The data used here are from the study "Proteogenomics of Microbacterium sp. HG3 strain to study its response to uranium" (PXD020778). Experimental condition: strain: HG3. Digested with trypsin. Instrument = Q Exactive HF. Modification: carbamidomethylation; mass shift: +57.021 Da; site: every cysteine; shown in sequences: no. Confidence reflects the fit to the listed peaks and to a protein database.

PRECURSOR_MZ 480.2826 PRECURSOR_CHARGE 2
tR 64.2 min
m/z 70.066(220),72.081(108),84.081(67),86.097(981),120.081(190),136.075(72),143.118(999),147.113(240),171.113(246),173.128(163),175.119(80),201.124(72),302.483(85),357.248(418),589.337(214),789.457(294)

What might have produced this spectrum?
{"GLSLTMPLK": "confident"}

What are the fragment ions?
immonium P = 70.07 | immonium K-NH3 = 84.08 | immonium L/I = 86.10 | a2 = 143.12 | y1 = 147.11 | b2 = 171.11 | int(LS-CO) = 173.13 | int(LS) = 201.12 | y3 = 357.25 | y5 = 589.34 | y7 = 789.46

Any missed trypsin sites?
No missed sites.